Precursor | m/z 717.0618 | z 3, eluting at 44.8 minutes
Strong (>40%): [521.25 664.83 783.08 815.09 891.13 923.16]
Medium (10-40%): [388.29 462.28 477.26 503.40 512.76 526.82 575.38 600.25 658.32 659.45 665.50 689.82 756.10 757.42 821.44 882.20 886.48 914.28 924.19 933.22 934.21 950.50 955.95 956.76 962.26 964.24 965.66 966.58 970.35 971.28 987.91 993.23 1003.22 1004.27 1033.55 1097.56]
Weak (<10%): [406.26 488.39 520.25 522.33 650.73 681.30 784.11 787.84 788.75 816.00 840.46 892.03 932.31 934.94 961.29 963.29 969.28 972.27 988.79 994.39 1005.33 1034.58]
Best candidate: [iTRAQ8plex]-TDK[iTRAQ8plex]VFEVM[Oxidation]LATDR
Conf.: almost certain
Lower-ranked matches: none
Elemental formula: C80[13C]14H157N23[15N]2O29S; Calculated mass: 2148.1710 Da; Share of listed intensity explained: 25%; Observed mass: 2148.164 Da; Residues whose order the peaks leave open: K3-V4, V7-M8, A10-R13
Identified fragments:
406.26 b1
462.28 y4
521.25 b2
522.33 b2 13C
526.82 b4++
575.38 y5
664.83 b6++
815.09 y11++
821.44 y7
950.50 y8
1097.56 y9

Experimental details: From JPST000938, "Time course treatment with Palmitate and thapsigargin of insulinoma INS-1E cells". Origin (species): Rattus rattus. Conditions of this sample: material: INS-1E insulinoma cells; strain: INS-1E. Cleavage enzyme: trypsin. Instrument and fragmentation method: LTQ Orbitrap Velos, CID. MS2 resolution: low (0.5 m/z tolerance).